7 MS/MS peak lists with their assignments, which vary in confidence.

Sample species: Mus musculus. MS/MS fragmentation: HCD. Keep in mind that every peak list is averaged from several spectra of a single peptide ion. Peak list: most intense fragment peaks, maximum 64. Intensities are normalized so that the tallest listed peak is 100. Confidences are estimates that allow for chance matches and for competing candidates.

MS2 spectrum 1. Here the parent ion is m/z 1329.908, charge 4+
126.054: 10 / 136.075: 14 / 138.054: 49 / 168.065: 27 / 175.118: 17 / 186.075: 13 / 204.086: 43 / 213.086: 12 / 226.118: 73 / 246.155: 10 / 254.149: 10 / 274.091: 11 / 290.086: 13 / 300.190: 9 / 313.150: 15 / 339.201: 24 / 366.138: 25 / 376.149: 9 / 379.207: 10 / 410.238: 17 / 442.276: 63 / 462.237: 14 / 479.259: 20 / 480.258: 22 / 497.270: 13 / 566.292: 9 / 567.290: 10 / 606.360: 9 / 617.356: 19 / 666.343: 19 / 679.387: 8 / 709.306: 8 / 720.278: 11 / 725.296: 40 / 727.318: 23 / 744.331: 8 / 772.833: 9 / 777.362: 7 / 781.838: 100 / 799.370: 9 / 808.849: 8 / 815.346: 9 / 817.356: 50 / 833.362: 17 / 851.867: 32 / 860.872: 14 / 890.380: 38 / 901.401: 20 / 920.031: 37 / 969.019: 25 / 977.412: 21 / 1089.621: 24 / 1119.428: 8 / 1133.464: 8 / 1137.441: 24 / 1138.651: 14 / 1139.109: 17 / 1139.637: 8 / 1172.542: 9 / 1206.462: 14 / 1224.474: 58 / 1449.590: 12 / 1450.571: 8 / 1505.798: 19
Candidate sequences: {"(+144.10)-YATSC(+57.02)YSC(+57.02)SPQLASVLLYPDYGTGELPLEPPNALLPSTIRPAS(+79.97)PVAR": "probable, 90%"}
Elemental formula: C232[13C]3H368N58[15N]O75PS2
Monoisotopic mass: 5315.6046 Da
Ions assigned: imm Y (136.075), y1+ (175.118), int(PD) (213.086), int(PQ) (226.118), y2+ (246.155), int(SVL) (300.190), int(SPQ) (313.150), int(PQL) (339.201), int(YPD) (376.149), b2+ (379.207), int(PQLA) (410.238), y4+ (442.276), b3+ (480.258), int(PQLAS) (497.270), b4+ (567.290), int(PPNALL) (606.360), y12-H3PO4++ (617.356), y12++ (666.343), y7-H3PO4+ (679.387), b5-H2O+ (709.306), b5+ (727.318), y7+ (777.362), b6+ (890.380), y18-H3PO4++ (920.031), y18++ (969.019), b7+ (977.412), y21-H3PO4++ (1089.621), b8-H2O+ (1119.428), b8+ (1137.441), b9-H2O+ (1206.462), b9+ (1224.474), b11+ (1449.590), b11+ M+1 (1450.571), y29-H3PO4++ (1505.798)

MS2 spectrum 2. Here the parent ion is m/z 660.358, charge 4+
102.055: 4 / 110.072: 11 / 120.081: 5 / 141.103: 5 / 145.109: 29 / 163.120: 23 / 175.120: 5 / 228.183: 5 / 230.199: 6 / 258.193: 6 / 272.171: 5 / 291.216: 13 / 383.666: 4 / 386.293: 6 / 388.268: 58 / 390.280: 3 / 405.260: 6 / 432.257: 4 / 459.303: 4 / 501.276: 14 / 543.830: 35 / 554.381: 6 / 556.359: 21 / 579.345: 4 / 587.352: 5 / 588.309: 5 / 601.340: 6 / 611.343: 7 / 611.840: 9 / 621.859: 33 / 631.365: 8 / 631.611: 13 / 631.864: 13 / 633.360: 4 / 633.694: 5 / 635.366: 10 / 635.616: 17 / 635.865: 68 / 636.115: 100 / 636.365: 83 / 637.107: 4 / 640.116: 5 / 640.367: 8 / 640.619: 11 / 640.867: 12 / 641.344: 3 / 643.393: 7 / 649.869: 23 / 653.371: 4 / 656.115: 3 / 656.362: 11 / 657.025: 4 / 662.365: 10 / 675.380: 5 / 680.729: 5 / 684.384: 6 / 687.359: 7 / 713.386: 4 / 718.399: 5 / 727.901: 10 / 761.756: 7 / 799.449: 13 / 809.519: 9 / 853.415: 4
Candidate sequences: {"(+144.10)-INEWLTK(+144.10)S(+79.97)PDGNK(+144.10)SPAPK(+144.10)": "confident, 98%"}
Elemental formula: C104[13C]12H189N28[15N]4O35P
Monoisotopic mass: 2637.4015 Da
Ions assigned: imm E (102.055), tag ion (145.109), a1+ (230.199), b1+ (258.193), y1+ (291.216), y2+ (388.268), y3+ (459.303), b3+ (501.276), y8++ (543.830), y4+ (556.359), b7++ (587.352), y9++ (601.340), b8-H3PO4++ (621.859), parent-H3PO4++++ (635.865), parent-H3PO4++++ M+1 (636.115), parent-H3PO4++++ M+2 (636.365), y10-H2O++ (640.867), y5+ (643.393), y10++ (649.869), y11-H3PO4++ (684.384), b4+ (687.359), y15+++ (713.386), b10-H3PO4++ (727.901), b12-H2O++ (853.415)

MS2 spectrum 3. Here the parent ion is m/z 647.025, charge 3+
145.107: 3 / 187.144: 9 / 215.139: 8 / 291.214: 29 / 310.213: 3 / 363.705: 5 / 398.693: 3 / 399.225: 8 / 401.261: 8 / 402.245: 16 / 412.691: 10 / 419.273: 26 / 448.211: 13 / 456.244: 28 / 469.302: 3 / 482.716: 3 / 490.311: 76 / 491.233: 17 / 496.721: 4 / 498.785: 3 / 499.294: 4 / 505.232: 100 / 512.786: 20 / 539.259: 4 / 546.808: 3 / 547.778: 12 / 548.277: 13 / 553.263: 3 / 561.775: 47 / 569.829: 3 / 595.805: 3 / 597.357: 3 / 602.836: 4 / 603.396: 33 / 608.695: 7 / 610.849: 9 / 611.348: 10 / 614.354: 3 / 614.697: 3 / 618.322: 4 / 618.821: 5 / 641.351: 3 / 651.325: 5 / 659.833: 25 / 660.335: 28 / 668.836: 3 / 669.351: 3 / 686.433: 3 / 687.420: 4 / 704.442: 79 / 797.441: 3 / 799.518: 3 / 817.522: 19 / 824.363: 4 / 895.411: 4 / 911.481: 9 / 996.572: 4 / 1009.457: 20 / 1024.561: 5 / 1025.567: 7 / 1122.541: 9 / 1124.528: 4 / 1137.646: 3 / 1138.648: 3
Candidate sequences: {"(+144.10)-RVS(+79.97)QEANLLTLAQK(+144.10)": "confident, 99%"}
Elemental formula: C75[13C]6H144N23[15N]2O27P
Monoisotopic mass: 1938.0543 Da
Ions assigned: tag ion (145.107), int(LT-CO) (187.144), int(LT) (215.139), y1+ (291.214), b5-H3PO4++ (363.705), b6-H3PO4++ (399.225), y2-H2O+ (401.261), y2-NH3+ (402.245), b5++ (412.691), y2+ (419.273), b6++ (448.211), b7-H3PO4++ (456.244), b3-H3PO4+ (469.302), y3+ (490.311), b7-NH3++ (496.721), b7++ (505.232), b8-H3PO4++ (512.786), b8-NH3++ (553.263), b8++ (561.775), b4-H3PO4+ (597.357), y4+ (603.396), b9++ (618.322), b9++ M+1 (618.821), parent-NH3+++ (641.351), b10-H2O++ (659.833), b10-H2O++ M+1 (660.335), b10++ (668.836), y5-H2O+ (686.433), y5-NH3+ (687.420), y5+ (704.442), b6-H3PO4+ (797.441), y6-H2O+ (799.518), y6+ (817.522), b6+ (895.411), b7-H3PO4+ (911.481), b7+ (1009.457), b8-H3PO4+ (1024.561), b8+ (1122.541), b9-H3PO4+ (1137.646), b9-H3PO4+ M+1 (1138.648)

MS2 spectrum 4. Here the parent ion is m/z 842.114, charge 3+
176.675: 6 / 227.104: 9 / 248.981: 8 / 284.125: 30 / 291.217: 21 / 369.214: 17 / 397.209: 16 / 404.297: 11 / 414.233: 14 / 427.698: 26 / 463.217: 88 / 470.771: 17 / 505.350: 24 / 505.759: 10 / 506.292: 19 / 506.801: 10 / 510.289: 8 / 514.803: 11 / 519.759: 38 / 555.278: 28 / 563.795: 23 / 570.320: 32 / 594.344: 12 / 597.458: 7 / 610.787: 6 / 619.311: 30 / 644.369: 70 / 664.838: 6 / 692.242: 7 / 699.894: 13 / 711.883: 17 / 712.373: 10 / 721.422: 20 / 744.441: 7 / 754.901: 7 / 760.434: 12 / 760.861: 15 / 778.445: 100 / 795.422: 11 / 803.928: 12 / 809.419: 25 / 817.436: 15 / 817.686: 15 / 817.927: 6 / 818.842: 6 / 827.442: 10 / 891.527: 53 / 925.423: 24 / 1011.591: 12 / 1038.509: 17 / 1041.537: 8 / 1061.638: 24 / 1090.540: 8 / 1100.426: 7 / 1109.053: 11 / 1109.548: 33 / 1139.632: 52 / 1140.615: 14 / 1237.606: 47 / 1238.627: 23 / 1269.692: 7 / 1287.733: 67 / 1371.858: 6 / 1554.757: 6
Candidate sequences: {"(+144.10)-RSVS(+79.97)EAALAQPEGLLGTDTLK(+144.10)": "likely, 70%", "(+144.10)-RS(+79.97)VSEAALAQPEGLLGTDTLK(+144.10)": "unlikely, 30%"}
The fragments leave the site open.
Ions assigned (best match): int(PE) (227.104), int(PEG) (284.125), y1+ (291.217), int(PEGL) (397.209), y2+ (404.297), b7-H3PO4++ (414.233), b6++ (427.698), b7++ (463.217), b8-H3PO4++ (470.771), y3+ (505.350), b9-H3PO4++ (506.292), b9-H3PO4++ M+1 (506.801), int(PEGLL) (510.289), b8++ (519.759), b9++ (555.278), b10-H3PO4++ (570.320), b10-NH3++ (610.787), b10++ (619.311), y11++ (644.369), y12-NH3++ (699.894), b13-H3PO4++ (711.883), b13-H3PO4++ M+1 (712.373), y5+ (721.422), y6-H2O+ (760.434), b13++ (760.861), y6+ (778.445), b7-H3PO4+ (827.442), y7+ (891.527), b7+ (925.423), b8+ (1038.509), y9+ (1061.638), b20-NH3++ (1109.053), b9+ (1109.548), b10-H3PO4+ (1139.632), b10+ (1237.606), b10+ M+1 (1238.627), y11+ (1287.733)

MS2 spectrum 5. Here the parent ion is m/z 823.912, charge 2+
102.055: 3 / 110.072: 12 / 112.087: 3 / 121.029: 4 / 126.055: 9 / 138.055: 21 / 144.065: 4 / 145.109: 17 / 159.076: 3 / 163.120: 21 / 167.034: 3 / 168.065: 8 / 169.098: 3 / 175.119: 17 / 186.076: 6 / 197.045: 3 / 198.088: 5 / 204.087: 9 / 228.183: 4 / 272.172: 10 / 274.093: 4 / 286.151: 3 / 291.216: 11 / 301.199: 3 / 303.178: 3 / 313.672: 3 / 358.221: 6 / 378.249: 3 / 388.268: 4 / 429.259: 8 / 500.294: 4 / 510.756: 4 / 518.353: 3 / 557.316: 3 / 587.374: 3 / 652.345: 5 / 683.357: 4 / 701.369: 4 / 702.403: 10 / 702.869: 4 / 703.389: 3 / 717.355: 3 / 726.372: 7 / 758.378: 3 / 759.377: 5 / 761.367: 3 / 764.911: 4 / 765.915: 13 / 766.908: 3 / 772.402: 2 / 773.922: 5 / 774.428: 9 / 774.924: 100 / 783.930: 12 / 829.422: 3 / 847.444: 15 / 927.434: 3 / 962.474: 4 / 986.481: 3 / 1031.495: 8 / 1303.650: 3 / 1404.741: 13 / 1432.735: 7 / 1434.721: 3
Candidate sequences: {"(+144.10)-TK(+144.10)S(+79.97)DASC(+57.02)IIQR": "probable, 95%"}
Elemental formula: C59[13C]6H116N19[15N]2O24PS
Monoisotopic mass: 1645.8102 Da
Ions assigned: imm R-NH3 (112.087), tag ion (145.109), y1+ (175.119), y2-NH3+ (286.151), y2+ (303.178), b7-H3PO4++ (510.756), b2+ (518.353), b3-H3PO4+ (587.374), y10-H3PO4++ (652.345), b4-H3PO4+ (702.403), y6-NH3+ (759.377), parent-H3PO4++ (774.924), y7+ (847.444), y8+ (962.474), y9-H3PO4+ (1031.495)

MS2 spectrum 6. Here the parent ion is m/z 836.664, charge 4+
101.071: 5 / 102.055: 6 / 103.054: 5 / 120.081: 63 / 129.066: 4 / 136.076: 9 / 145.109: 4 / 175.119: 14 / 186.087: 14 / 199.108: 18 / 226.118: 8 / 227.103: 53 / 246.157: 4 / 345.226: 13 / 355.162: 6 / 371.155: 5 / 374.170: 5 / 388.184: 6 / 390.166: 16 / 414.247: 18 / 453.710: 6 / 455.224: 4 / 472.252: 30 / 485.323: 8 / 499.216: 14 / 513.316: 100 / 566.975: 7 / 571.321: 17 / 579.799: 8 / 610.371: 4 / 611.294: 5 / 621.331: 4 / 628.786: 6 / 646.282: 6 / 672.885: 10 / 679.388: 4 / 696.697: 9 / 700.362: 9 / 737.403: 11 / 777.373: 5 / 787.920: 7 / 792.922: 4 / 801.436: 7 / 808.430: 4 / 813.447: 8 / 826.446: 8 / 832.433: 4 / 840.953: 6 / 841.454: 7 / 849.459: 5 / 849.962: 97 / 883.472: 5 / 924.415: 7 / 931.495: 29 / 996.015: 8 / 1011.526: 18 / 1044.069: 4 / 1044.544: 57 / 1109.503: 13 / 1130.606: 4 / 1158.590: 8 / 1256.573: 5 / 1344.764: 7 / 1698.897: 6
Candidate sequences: {"(+144.10)-TVS(+79.97)VPSEGQFPEYPQEGTTK(+144.10)LEVPAER": "confident, 99%"}
Elemental formula: C139[13C]6H228N35[15N]2O51P
Monoisotopic mass: 3342.6265 Da
Ions assigned: imm Q (101.071), imm E (102.055), imm F (120.081), imm Y (136.076), tag ion (145.109), y1+ (175.119), int(GQ) (186.087), int(PE-CO) (199.108), int(PQ) (226.118), int(PE) (227.103), b1+ (246.157), b2+ (345.226), int(PQE) (355.162), int(PSEG) (371.155), int(FPE) (374.170), int(PEY) (390.166), b3-H3PO4+ (414.247), y4-NH3+ (455.224), y4+ (472.252), int(PSEGQ) (499.216), b4-H3PO4+ (513.316), y14+++ (566.975), y5+ (571.321), b5-H3PO4+ (610.371), b4+ (611.294), y15+++ (621.331), int(PSEGQF) (646.282), y11++ (672.885), y17+++ (696.697), y6+ (700.362), y12++ (737.403), b6-H2O+ (777.373), y13-NH3++ (792.922), y13++ (801.436), y7+ (813.447), b7-H3PO4+ (826.446), y14-H2O++ (840.953), y14-NH3++ (841.454), y14++ (849.962), b8-H3PO4+ (883.472), b7+ (924.415), y15++ (931.495), y16++ (996.015), b9-H3PO4+ (1011.526), y17++ (1044.544), b9+ (1109.503), b10-H3PO4+ (1158.590), b10+ (1256.573), y11+ (1344.764)

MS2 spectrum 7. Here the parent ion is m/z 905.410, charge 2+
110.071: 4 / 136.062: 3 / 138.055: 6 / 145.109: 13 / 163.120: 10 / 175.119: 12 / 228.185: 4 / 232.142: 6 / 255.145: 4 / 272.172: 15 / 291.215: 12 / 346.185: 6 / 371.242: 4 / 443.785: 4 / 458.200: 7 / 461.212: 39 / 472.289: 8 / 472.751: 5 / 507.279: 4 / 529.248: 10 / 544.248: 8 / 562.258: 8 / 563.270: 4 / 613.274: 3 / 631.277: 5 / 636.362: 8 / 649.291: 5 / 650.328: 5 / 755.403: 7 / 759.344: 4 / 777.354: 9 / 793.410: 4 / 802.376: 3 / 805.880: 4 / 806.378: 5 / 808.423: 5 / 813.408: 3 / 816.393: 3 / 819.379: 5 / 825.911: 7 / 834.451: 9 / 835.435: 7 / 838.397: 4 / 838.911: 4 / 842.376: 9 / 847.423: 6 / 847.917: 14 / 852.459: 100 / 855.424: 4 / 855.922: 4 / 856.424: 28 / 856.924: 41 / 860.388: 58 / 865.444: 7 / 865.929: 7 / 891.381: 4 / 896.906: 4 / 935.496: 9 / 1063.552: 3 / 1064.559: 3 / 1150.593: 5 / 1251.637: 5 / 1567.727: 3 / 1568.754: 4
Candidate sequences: {"(+144.10)-SNDTSQT(+79.97)PPGETVPR": "confident, 99%"}
Elemental formula: C68[13C]3H117N21[15N]O31P
Monoisotopic mass: 1808.8064 Da
Ions assigned: tag ion (145.109), y1+ (175.119), b1+ (232.142), y2-NH3+ (255.145), y2+ (272.172), b2+ (346.185), y3+ (371.242), b3+ (461.212), y4+ (472.289), b4-H2O+ (544.248), b4+ (562.258), b4+ M+1 (563.270), b5-H2O+ (631.277), b5+ (649.291), y7+ (755.403), b6-H2O+ (759.344), b6+ (777.354), y8-H2O+ (834.451), y8-NH3+ (835.435), y8+ (852.459), parent-H3PO4++ (856.424), parent-H3PO4++ M+1 (856.924), b7-H3PO4+ (860.388), parent-NH3++ (896.906), y9-H3PO4+ (935.496), y10-H3PO4+ (1063.552), y10-H3PO4+ M+1 (1064.559), y11-H3PO4+ (1150.593), y12-H3PO4+ (1251.637)